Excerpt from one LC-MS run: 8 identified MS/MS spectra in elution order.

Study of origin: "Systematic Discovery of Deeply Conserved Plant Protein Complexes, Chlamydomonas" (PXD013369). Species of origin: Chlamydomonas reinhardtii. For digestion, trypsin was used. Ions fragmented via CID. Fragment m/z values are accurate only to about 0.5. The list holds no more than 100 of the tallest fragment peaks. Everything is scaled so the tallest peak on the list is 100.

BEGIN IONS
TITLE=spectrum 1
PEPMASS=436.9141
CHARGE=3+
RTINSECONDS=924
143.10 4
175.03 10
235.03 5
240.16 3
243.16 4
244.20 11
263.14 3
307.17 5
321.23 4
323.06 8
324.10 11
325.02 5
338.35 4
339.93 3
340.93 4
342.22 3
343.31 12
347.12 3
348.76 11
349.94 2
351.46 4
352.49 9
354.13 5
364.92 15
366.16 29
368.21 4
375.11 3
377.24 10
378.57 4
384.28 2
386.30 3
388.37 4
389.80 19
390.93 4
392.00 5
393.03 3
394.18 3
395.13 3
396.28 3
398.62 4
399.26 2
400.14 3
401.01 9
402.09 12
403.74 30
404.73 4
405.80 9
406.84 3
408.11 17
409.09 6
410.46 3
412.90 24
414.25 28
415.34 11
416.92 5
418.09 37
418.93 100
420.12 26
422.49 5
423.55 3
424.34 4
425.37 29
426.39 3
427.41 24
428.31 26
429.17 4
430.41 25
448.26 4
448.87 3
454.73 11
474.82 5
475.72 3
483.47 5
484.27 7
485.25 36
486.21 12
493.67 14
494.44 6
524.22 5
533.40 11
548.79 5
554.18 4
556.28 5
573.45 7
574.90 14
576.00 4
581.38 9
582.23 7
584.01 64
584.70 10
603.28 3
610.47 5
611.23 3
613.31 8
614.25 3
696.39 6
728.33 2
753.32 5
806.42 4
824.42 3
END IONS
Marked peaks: y2 244.20, y3 343.31, y4 414.25, y5 485.25, y6 556.28, y7 613.31, y8 728.33, y8^2 364.92, y12^3 366.16, y13^2 584.01, y13^3 389.80, b2 143.10, b4 342.22, b7 581.38, b8 696.39, b8^2 348.76, b9 753.32, b9^2 377.24, b10 824.42, b10^2 412.90, b13^2 533.40, b4-H2O 324.10, b10-H2O^2 403.74, y5 isotope 486.21, y7 isotope 614.25
Leading candidate: AAAKPAADGAAAVPK
Match probability: 99%
Other contenders: nothing close
Calculated monoisotopic mass: 1307.7197 Da
Intensity explained: 37%
Cleavages seen: 10 of 14
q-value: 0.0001
Protein match: tRNA-binding domain-containing protein (CHLRE_03g145967v5, A0A2K3DVD7)

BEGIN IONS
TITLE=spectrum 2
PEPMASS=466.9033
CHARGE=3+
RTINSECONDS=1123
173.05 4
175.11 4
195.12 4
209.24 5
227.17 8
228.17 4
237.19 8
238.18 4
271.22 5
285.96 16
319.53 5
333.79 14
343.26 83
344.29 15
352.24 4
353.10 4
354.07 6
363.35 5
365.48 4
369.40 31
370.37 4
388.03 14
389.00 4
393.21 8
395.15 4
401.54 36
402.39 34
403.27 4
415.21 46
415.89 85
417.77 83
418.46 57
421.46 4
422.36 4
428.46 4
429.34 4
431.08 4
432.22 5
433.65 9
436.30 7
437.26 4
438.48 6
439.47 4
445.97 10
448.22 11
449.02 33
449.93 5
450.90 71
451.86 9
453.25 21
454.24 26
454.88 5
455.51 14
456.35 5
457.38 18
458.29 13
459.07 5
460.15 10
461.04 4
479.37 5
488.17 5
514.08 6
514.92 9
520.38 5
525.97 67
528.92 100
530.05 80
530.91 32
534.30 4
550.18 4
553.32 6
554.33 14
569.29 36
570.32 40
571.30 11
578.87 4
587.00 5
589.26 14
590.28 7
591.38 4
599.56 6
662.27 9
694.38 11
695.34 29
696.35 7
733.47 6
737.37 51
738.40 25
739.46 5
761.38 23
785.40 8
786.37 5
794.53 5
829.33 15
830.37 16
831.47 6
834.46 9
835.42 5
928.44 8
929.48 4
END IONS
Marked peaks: y1 175.11, y3 343.26, y5 570.32, y5^2 285.96, y6 733.47, y7 830.37, y7^2 415.89, y12^3 448.22, b6 569.29, b7^2 333.79, b8 829.33, b8^2 415.21, b9 928.44, b10^2 528.92, y4-H2O 453.25, y4-NH3 454.24, y5 isotope 571.30, y7 isotope 831.47
Leading candidate: GAGHM[+15.9949]VPYVQPAR
Match probability: 99%
Other contenders: nothing close
Calculated monoisotopic mass: 1397.6874 Da
Intensity explained: 33%
Cleavages seen: 7 of 12
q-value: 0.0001
Protein match: Carboxypeptidase (CHLRE_09g414800v5, A0A2K3DFV8)

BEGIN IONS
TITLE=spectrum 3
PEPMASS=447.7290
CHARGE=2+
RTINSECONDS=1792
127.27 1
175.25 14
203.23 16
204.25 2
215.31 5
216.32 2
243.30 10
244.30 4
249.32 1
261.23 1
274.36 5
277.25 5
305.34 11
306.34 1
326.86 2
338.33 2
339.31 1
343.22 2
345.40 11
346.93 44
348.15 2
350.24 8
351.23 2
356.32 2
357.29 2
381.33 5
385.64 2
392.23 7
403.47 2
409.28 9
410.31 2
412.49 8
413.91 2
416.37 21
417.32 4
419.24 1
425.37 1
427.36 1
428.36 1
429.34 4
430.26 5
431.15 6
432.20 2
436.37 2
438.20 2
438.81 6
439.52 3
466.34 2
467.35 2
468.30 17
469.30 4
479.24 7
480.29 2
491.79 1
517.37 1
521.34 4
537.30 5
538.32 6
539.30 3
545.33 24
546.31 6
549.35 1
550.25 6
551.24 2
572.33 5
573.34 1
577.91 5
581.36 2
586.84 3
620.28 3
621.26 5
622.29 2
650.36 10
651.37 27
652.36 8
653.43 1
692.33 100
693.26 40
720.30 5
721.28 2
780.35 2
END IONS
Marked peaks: y1 175.25, y2 274.36, y3 345.40, y4 416.37, y5 545.33, y6 692.33, y6^2 346.93, y7^2 412.49, b2 203.23, b3 350.24, b4 479.24, b5 550.25, b6 621.26, b7 720.30, b3 isotope 351.23, y4 isotope 417.32, b4 isotope 480.29, y5 isotope 546.31, b5 isotope 551.24, b6 isotope 622.29, y6 isotope 693.26, b7 isotope 721.28
Leading candidate: AMFEAAVR
Match probability: 99%
Other contenders: nothing close
Calculated monoisotopic mass: 893.4429 Da
Intensity explained: 59%
Cleavages seen: 7 of 7
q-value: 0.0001
Protein match: pyruvate, phosphate dikinase (CHLRE_17g734548v5, A0A2K3CR97)

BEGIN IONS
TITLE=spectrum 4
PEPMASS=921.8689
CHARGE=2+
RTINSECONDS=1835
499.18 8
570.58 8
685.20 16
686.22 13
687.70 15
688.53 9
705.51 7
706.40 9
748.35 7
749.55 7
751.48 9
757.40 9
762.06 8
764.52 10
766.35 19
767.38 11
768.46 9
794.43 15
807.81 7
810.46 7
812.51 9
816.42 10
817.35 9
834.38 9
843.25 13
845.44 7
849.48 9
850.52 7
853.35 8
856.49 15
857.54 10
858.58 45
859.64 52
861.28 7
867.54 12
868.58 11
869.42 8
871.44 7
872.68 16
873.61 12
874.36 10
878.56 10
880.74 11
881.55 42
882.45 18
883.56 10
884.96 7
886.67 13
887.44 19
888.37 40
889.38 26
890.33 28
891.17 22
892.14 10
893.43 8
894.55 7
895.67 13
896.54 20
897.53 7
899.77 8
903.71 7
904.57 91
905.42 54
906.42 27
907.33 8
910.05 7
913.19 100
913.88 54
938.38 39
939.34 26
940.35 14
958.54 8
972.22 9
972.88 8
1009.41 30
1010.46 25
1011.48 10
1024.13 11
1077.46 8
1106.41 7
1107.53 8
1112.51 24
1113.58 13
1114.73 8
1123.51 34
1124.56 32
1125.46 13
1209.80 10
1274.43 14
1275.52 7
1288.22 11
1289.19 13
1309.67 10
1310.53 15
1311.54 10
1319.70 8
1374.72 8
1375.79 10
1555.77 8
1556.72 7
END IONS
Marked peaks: y6 766.35, y7 881.55, y8 938.38, y9 1009.41, y10 1123.51, y11 1309.67, b7 834.38, b10 1077.46, y6-H2O 748.35, y10-NH3 1106.41, b7-H2O 816.42, b8-H2O 887.44, b8-NH3 888.37, precursor-H2O^2 913.19, y6 isotope 767.38, y7 isotope 882.45, b8-NH3 isotope 889.38, y8 isotope 939.34
Leading candidate: QC[+57.0215]GSTWNAGDNC[+57.0215]M[+15.9949]LGR
Match probability: 99%
Other contenders: nothing close
Calculated monoisotopic mass: 1841.7243 Da
Intensity explained: 28%
Cleavages seen: 6 of 15
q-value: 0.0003
Protein match: Uncharacterized protein (CHLRE_06g300800v5, A8INR7)

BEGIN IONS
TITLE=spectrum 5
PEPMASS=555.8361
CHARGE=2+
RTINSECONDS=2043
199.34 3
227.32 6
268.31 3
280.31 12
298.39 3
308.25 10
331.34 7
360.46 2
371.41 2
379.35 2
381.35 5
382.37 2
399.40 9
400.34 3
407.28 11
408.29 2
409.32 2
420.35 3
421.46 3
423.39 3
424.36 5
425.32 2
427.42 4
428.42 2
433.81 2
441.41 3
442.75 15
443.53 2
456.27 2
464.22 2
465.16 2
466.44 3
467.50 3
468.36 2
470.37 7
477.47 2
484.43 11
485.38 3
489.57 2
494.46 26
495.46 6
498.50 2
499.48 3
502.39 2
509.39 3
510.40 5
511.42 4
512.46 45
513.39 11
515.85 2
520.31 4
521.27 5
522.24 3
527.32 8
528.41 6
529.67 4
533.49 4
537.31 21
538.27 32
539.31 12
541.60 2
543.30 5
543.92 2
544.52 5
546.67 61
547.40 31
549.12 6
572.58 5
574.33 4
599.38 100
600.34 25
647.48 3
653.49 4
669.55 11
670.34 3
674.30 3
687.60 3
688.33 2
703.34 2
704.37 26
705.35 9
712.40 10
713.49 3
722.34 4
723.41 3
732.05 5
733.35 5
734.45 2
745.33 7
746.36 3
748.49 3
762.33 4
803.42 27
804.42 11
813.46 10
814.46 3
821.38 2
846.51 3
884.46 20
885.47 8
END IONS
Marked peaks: y5 502.39, y6 599.38, y7 712.40, y8 813.46, y8^2 407.28, y9 884.46, y9^2 442.75, b4 399.40, b5 512.46, b3-H2O 280.31, b4-H2O 381.35, precursor-H2O^2 546.67, b4 isotope 400.34, b5 isotope 513.39, y6 isotope 600.34, y7 isotope 713.49, y8 isotope 814.46, y9 isotope 885.47
Leading candidate: LLATLPAAQGR
Match probability: 99%
Other contenders: nothing close
Calculated monoisotopic mass: 1109.6557 Da
Intensity explained: 43%
Cleavages seen: 5 of 10
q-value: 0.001
Protein match: EF-hand domain-containing protein (CHLRE_13g562800v5, A0A2K3CZ36)

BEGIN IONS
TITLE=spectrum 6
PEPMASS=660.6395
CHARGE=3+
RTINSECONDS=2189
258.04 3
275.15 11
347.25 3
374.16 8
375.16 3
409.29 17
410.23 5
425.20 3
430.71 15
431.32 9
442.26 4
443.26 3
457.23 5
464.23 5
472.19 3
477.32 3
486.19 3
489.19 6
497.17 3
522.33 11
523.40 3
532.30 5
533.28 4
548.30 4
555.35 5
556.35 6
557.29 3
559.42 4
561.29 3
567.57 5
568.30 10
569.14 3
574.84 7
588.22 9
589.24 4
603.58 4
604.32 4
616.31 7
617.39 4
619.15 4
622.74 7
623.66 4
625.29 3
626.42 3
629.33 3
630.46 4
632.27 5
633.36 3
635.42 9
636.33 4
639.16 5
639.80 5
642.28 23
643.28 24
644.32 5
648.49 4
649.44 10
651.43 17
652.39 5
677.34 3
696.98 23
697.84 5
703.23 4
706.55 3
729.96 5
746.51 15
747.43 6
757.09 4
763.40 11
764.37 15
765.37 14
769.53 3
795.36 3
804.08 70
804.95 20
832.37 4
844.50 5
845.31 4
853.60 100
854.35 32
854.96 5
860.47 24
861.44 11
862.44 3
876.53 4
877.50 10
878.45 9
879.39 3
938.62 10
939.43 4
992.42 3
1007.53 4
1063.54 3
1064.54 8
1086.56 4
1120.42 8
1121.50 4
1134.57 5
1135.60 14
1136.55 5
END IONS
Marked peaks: y3 409.29, y4 522.33, y5 635.42, y6 706.55, y7 763.40, y8 860.47, y8^2 430.71, y12^2 696.98, y14^2 804.08, y15^2 853.60, b2 275.15, b3 374.16, b4 489.19, b5 588.22, b6 703.23, b7 832.37, b8 992.42, b9 1120.42, y13^2 or y7-NH3 746.51, b3 isotope 375.16, y3 isotope 410.23, y4 isotope 523.40, b5 isotope 589.24, y5 isotope 636.33, y8 isotope 861.44, b9 isotope 1121.50
Leading candidate: NC[+57.0215]VDVDEC[+57.0215]QPGAILPHR
Match probability: 99%
Other contenders: nothing close
Calculated monoisotopic mass: 1978.8989 Da
Intensity explained: 45%
Cleavages seen: 13 of 16
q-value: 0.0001
Protein match: EGF-like domain-containing protein (CHLRE_12g489300v5, A0A2K3D287)

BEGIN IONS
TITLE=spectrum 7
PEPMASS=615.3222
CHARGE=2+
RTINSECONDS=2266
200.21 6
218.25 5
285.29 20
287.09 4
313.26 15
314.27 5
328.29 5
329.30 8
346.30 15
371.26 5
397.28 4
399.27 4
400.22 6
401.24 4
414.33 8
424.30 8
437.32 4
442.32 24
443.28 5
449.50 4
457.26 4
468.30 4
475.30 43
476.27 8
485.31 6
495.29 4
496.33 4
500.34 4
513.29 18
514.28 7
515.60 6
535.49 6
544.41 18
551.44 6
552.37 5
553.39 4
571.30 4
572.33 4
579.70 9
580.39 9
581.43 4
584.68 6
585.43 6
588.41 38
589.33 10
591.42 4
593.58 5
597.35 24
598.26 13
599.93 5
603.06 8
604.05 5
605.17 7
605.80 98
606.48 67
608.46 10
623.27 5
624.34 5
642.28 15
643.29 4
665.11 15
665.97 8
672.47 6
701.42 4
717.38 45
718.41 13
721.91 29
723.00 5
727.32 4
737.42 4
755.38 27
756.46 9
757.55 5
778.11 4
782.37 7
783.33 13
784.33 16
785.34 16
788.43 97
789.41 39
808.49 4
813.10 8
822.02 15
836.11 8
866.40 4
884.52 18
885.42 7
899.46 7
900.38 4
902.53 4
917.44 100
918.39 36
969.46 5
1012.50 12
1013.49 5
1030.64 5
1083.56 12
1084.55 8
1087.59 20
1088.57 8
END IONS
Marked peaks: y2 218.25, y3 346.30, y4 475.30, y5 588.41, y6 717.38, y7 788.43, y8 917.44, y9 1030.64, y10 1087.59, y10^2 544.41, b4 313.26, b5 442.32, b6 513.29, b7 642.28, b8 755.38, b9 884.52, b10 1012.50, b11 1083.56, y3-H2O 328.29, y3-NH3 329.30, y4-H2O 457.26, y8-H2O 899.46, b5-H2O 424.30, b6-H2O 495.29, b7-H2O 624.34, b8-H2O 737.42, b9-H2O 866.40, a4 285.29, a5 414.33, a6 485.31, precursor-H2O^2 606.48, b5 isotope 443.28, y4 isotope 476.27, b6 isotope 514.28, y5 isotope 589.33, b7 isotope 643.29, y6 isotope 718.41, b8 isotope 756.46, y7 isotope 789.41, b9 isotope 885.42, y8 isotope 918.39, b11 isotope 1084.55, y10 isotope 1088.57
Leading candidate: AAGLEAELEQAK
Match probability: 99%
Other contenders: nothing close
Calculated monoisotopic mass: 1228.6299 Da
Intensity explained: 63%
Cleavages seen: 10 of 11
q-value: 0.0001
Protein match: Uncharacterized protein (CHLRE_06g278255v5, A0A2K3DPC8)

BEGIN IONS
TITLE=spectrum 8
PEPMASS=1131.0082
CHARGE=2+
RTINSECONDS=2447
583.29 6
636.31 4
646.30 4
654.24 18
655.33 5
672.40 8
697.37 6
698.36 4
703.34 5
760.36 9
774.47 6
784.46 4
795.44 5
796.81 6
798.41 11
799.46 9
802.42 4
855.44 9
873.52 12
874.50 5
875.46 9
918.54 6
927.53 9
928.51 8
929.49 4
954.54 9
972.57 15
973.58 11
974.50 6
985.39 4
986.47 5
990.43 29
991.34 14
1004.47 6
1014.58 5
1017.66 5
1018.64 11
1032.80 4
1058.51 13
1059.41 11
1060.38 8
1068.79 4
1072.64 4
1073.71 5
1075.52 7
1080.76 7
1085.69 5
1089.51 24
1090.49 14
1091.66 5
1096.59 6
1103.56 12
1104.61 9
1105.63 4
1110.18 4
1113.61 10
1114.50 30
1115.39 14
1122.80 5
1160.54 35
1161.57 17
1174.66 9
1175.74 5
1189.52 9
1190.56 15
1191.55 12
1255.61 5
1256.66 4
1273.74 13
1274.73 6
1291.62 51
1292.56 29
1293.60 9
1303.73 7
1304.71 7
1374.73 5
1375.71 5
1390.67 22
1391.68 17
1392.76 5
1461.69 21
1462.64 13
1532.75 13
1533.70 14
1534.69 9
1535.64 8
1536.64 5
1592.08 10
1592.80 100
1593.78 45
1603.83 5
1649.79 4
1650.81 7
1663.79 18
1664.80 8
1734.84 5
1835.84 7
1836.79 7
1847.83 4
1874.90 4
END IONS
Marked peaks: y7 697.37, y8 798.41, y9 927.53, y10 1058.51, y11 1189.52, y14 1533.70, y19^2 1017.66, b10 1072.64, y10 isotope 1059.41, y14 isotope 1534.69
Leading candidate: LNAQGEDC[+57.0215]ALMMETSGHGALR
Match probability: 90%
Other contenders: nothing close
Calculated monoisotopic mass: 2260.0035 Da
Intensity explained: 8%
Cleavages seen: 7 of 20
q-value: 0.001
Protein match: phosphoglucomutase (alpha-D-glucose-1,6-bisphosphate-dependent) (CHLRE_03g144707v5, A0A2K3DV69)